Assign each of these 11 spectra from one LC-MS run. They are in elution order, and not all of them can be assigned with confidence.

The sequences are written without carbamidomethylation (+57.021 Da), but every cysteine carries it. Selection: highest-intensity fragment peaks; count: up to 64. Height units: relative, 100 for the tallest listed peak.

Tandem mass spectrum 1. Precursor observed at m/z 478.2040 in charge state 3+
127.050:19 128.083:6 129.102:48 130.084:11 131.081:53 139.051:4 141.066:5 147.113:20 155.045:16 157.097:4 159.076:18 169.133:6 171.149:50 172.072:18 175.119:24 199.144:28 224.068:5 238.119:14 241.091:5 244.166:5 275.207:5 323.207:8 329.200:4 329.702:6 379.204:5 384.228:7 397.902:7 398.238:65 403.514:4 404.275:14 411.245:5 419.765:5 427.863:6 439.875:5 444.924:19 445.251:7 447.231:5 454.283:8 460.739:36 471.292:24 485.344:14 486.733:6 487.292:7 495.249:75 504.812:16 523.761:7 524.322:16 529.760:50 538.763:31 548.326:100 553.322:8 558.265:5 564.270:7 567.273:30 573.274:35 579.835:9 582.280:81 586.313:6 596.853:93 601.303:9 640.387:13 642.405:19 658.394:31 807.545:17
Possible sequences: {"GNSSS[Phospho]YRGPGQSR": "90%", "GNSS[Phospho]SYRGPGQSR": "5%"}
Positional isomers that this scan does not fully resolve.
Bond coverage: 6 of 12
Identified fragments (first sequence):
582.28: y11-H3PO4²⁺
495.25: y9-H3PO4²⁺
460.74: y8²⁺
538.76: y10-H3PO4²⁺
175.12: y1
172.07: b2
155.05: b2-NH3
601.30: y6
447.23: y4
379.20: y7²⁺
241.09: b3-H2O

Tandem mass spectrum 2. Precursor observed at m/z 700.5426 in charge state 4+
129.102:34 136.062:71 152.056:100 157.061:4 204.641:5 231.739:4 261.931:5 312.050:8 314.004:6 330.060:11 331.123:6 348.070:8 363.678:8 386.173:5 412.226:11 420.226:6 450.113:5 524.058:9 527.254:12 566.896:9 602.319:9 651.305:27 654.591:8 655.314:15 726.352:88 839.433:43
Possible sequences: {"KSDGACDS[Phospho]PSSDKENSSQIAQDHQK": "30%", "KSDGACDSPSSDKENS[Phospho]SQIAQDHQK": "5%", "KSDGACDSPS[Phospho]SDKENSSQIAQDHQK": "5%", "KS[Phospho]DGACDSPSSDKENSSQIAQDHQK": "5%"}
Positional isomers that this scan does not fully resolve.
Identified fragments (first sequence):
726.35: y6
839.43: y7
129.10: y1-H2O
655.31: y5
527.25: y4
412.23: y3
363.68: y6²⁺
331.12: ENS internal
420.23: y7²⁺

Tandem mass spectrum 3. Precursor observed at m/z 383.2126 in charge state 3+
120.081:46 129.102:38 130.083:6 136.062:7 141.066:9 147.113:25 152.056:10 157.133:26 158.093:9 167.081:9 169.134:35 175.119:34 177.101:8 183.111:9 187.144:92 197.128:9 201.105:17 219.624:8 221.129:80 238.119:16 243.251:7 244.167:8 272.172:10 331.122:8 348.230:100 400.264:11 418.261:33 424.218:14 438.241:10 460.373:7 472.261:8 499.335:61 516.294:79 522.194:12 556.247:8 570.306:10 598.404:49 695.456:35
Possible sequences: {"TIS[Phospho]APVVRPK": "90%", "T[Phospho]ISAPVVRPK": "5%"}
Positional isomers that this scan does not fully resolve.
Bond coverage: 6 of 9
Identified fragments (first sequence):
348.23: y6²⁺
187.14: a2
499.34: y4
598.40: y5
129.10: y1-H2O
695.46: y6
418.26: y8-H3PO4²⁺
147.11: y1
400.26: y3
197.13: b2-H2O
244.17: y2

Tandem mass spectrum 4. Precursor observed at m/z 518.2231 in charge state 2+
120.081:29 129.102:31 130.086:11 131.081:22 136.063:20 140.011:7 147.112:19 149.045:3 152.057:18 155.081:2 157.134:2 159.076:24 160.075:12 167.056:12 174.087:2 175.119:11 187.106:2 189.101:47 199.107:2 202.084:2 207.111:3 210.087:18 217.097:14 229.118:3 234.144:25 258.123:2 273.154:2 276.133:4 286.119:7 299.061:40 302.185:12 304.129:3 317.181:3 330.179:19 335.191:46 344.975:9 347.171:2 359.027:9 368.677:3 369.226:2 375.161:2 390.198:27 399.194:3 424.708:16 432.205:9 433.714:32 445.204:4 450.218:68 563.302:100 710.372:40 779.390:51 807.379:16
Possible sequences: {"ASS[Phospho]FLDTSK": "99%"}
Bond coverage: 7 of 8 | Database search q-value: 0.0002
Identified fragments:
563.30: y5
450.22: y4
779.39: y7-H3PO4
335.19: y3
710.37: y6
433.71: y8-H3PO4²⁺
129.10: y1-H2O
120.08: imm F
390.20: y7-H3PO4²⁺
234.14: y2
159.08: b2
131.08: a2
147.11: y1
217.10: y4-NH3²⁺
130.09: y1-NH3
432.21: y4-H2O
229.12: LD internal
317.18: y3-H2O
375.16: b4-H3PO4

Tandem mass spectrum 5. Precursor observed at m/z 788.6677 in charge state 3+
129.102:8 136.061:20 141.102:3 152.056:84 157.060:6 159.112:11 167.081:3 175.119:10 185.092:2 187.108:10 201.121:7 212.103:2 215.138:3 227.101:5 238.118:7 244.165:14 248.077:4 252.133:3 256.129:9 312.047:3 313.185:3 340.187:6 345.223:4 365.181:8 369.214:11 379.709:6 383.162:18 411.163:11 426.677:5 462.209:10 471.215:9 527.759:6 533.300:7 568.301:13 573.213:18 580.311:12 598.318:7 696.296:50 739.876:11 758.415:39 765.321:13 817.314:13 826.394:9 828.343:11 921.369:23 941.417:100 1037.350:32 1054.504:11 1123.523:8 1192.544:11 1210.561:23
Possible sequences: {"LPASPSGSEDLSSVSSS[Phospho]PTSS[Phospho]PK": "85%"}
Bond coverage: 8 of 22
Identified fragments:
941.42: b10
696.30: y6
1037.35: y9
1210.56: b13-H2O
573.21: PSGSED internal
383.16: y7-H3PO4²⁺
244.17: y2
765.32: y7-H3PO4
369.21: b4
159.11: SV-CO internal
1054.50: b11
411.16: y3
187.11: SV internal
256.13: PAS internal
826.39: b9
1123.52: b12-H2O
129.10: y1-H2O
201.12: LS internal
238.12: PAS-H2O internal
598.32: y6-H3PO4
426.68: y8-H3PO4²⁺
167.08: SP-H2O internal
313.19: y3-H3PO4
185.09: SP internal

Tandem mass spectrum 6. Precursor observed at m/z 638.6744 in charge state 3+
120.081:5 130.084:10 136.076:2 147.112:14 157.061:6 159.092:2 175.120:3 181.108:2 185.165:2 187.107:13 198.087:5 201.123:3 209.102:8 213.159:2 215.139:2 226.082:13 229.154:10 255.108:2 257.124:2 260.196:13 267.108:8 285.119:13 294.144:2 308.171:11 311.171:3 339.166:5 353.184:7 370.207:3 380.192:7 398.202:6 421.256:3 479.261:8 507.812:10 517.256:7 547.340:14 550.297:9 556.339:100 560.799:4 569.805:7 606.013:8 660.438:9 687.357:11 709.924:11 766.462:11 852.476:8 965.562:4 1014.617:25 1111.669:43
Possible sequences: {"SS[Phospho]QLVAHPPGTVITSVIK": "60%", "S[Phospho]SQLVAHPPGTVITSVIK": "40%"}
Positional isomers that this scan does not fully resolve.
Identified fragments (first sequence):
556.34: y11²⁺
1111.67: y11
1014.62: y10
147.11: y1
547.34: y5
260.20: y2
285.12: b3-H3PO4
187.11: SV internal
709.92: y14²⁺
308.17: VAH internal
766.46: y15²⁺
507.81: y10²⁺
130.08: y1-NH3
606.01: parent-H3PO4³⁺
209.10: AH internal
353.18: b7-H3PO4²⁺
157.06: b2-H3PO4
398.20: b4-H3PO4
201.12: TV internal
421.26: LVAH internal
181.11: AH-CO internal
215.14: y4-NH3²⁺
213.16: LV internal
185.17: LV-CO internal

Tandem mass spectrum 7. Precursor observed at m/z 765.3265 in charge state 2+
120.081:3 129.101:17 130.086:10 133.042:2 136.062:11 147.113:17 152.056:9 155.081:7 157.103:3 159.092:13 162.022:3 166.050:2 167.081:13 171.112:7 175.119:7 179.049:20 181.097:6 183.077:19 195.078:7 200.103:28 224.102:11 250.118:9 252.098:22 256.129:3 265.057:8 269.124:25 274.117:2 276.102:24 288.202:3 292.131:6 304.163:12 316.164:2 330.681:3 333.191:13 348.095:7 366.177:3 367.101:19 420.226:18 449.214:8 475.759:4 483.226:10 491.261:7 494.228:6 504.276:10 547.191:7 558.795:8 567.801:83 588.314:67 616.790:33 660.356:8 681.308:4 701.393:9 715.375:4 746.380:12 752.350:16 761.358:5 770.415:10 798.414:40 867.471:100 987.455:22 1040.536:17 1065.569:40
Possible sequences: {"AQS[Phospho]PTPS[Phospho]LPASWK": "98%"}
Bond coverage: 9 of 12
Identified fragments:
867.47: y8-H3PO4
588.31: y5
1065.57: y10-H3PO4
616.79: y11-H3PO4²⁺
200.10: b2
269.12: b3-H3PO4
183.08: b2-NH3
367.10: b3
420.23: y3
147.11: y1
129.10: y1-H2O
159.09: imm W
333.19: y2
130.09: y1-NH3
483.23: y8²⁺
770.42: y7-H3PO4
701.39: y6
265.06: S[Phospho]P internal
547.19: b5-H2O
491.26: y4
256.13: PAS internal
366.18: b4-H3PO4
316.16: y2-NH3
274.12: SW internal

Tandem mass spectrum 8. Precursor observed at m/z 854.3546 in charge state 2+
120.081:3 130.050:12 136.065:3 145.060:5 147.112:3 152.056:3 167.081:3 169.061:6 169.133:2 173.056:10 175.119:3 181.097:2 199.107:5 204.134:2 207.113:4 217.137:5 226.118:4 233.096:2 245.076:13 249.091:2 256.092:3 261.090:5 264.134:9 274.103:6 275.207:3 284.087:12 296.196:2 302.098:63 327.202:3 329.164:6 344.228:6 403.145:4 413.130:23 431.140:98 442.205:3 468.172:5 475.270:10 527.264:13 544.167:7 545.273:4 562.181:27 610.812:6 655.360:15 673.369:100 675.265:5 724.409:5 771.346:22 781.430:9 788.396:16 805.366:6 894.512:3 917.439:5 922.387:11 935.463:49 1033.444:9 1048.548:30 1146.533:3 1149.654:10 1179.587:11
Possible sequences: {"[Acetyl]-SGDEMIFDPTMS[Phospho]KK": "99%"}
Bond coverage: 9 of 13 | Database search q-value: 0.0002
Identified fragments:
673.37: y6-H3PO4
431.14: b4
302.10: b3
935.46: y8-H3PO4
1048.55: y9-H3PO4
562.18: b5
413.13: b4-H2O
771.35: y6
788.40: y7-H3PO4
245.08: DE internal
284.09: b3-H2O
130.05: b1
1179.59: y10-H3PO4
475.27: y4-H3PO4
173.06: GD internal
1033.44: y8
544.17: b5-H2O
169.06: b2-H2O
805.37: parent-H3PO4²⁺
344.23: y3-H3PO4
274.10: a3
675.27: b6
261.09: EM internal
145.06: GD-CO internal
199.11: PT internal
403.15: a4
1146.53: y9
147.11: y1
442.21: y3
120.08: imm F
275.21: y2
233.10: TM internal
181.10: PT-H2O internal

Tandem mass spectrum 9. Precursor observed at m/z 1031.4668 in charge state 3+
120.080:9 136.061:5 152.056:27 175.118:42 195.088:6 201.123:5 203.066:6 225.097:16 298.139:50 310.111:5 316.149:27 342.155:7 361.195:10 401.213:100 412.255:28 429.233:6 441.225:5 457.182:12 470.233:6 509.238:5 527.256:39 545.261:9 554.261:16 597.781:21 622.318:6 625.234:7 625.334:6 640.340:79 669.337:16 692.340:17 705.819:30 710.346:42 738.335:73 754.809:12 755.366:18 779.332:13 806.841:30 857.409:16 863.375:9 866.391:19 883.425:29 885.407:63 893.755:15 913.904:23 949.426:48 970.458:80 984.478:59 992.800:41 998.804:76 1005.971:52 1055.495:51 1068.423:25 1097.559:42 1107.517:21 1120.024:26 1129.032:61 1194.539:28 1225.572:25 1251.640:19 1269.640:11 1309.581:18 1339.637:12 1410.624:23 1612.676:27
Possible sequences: {"DSLLDGHFVLATLSDTDSHSQDLGS[Phospho]PER": "99%"}
Bond coverage: 13 of 27
Identified fragments:
401.21: y3
970.46: y9-H3PO4
640.34: y6-H3PO4
998.80: parent-H3PO4³⁺
738.34: b7
885.41: b8
1129.03: y21-H3PO4²⁺
984.48: b9
1005.97: y19-H3PO4²⁺
1055.50: y20-H3PO4²⁺
298.14: b3-H2O
949.43: y18-H3PO4²⁺
1097.56: b10
710.35: a7
175.12: y1
527.26: y5-H3PO4
806.84: y15-H3PO4²⁺
705.82: y13-H3PO4²⁺
883.43: y8-H3PO4
1194.54: y11-H3PO4
316.15: b3
1612.68: y15-H3PO4
1068.42: y9
1225.57: b23-H2O²⁺
913.90: y17-H3PO4²⁺
1410.62: y13-H3PO4
597.78: y11-H3PO4²⁺
1107.52: y10-H3PO4
1251.64: b12-H2O
755.37: y7-H3PO4
1309.58: y12-H3PO4
554.26: y10-H3PO4²⁺
225.10: SH internal
857.41: a8
754.81: y13²⁺
457.18: DGHF internal
1269.64: b12
863.38: y16-H3PO4²⁺
120.08: imm F
625.23: y5
342.16: GHF internal
195.09: GH internal
470.23: y4-H3PO4
203.07: b2
429.23: b4
310.11: DGH internal
441.23: GHFV internal
201.12: SL internal

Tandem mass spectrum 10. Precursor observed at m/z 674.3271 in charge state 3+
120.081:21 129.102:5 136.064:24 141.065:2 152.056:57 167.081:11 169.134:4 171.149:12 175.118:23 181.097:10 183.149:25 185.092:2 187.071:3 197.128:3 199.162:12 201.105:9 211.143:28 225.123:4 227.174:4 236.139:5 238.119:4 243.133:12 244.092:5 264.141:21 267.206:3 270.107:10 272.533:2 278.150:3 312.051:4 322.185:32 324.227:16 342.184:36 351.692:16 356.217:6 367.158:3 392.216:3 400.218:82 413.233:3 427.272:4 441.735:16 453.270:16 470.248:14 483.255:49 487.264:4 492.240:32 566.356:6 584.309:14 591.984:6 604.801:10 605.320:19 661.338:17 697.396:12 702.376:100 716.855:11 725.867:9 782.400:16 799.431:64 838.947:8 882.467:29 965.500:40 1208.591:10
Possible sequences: {"MPLLELGGETT[Phospho]PPLSTER": "98%"}
Bond coverage: 8 of 17
Identified fragments:
702.38: y6
400.22: y7²⁺
799.43: y7
342.18: b3
492.24: y4
882.47: y8-H3PO4
211.14: PL internal
183.15: PL-CO internal
175.12: y1
605.32: y5
782.40: y7-NH3
351.69: y6²⁺
453.27: PLLE internal
441.74: y8-H3PO4²⁺
324.23: PLL internal
584.31: b5
697.40: b6
243.13: LE internal
201.11: a2
356.22: LLE internal
566.36: PLLEL internal
244.09: GGE internal
225.12: LE-H2O internal
227.17: LL internal
187.07: GE internal

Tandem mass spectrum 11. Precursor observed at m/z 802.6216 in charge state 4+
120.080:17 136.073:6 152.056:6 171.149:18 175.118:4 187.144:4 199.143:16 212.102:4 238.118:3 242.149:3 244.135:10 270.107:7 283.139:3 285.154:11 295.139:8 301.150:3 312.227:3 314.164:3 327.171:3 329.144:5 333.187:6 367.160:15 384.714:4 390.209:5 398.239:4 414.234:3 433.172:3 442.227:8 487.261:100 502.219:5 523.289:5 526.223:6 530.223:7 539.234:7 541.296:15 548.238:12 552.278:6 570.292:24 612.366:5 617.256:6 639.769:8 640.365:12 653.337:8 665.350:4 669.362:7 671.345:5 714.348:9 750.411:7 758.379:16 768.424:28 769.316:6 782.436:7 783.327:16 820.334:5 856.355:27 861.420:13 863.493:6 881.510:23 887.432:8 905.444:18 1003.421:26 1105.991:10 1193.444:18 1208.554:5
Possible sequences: {"VVLGDGVQLPPGDYSTT[Phospho]PGGTLFSTT[Phospho]PGGTR": "45%", "VVLGDGVQLPPGDYS[Phospho]TTPGGTLFSTT[Phospho]PGGTR": "15%", "VVLGDGVQLPPGDYST[Phospho]TPGGTLFSTT[Phospho]PGGTR": "10%", "VVLGDGVQLPPGDY[Phospho]STTPGGTLFSTT[Phospho]PGGTR": "5%"}
Positional isomers that this scan does not fully resolve.
Identified fragments (first sequence):
487.26: y5
768.42: b8
856.36: y8
1003.42: y9
570.29: y6-H3PO4
881.51: b9
171.15: a2
905.44: y9-H3PO4
120.08: imm F
199.14: b2
758.38: y8-H3PO4
367.16: PPGD internal
541.30: b6
640.37: b7
285.15: GVQ internal
244.14: y5²⁺
750.41: b8-H2O
530.22: PPGDY internal
270.11: PGD internal
333.19: y3
136.07: imm Y
769.32: y7
617.26: PPGDYS internal
863.49: b9-H2O
612.37: a7
671.35: y7-H3PO4
523.29: b6-H2O
502.22: y9²⁺
390.21: y4
329.14: GDGV internal
398.24: GVQL internal
175.12: y1
212.10: PGG internal
312.23: b3
433.17: PGDY internal
242.15: QL internal

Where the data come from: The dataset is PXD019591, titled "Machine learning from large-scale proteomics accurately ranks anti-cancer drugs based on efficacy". The sample under study is from Homo sapiens. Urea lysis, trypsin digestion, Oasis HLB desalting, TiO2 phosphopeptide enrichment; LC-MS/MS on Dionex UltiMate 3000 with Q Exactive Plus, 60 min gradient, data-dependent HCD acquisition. Conditions of this sample: material: cancer cell line. The sample was digested using trypsin. Recorded on Q Exactive Plus.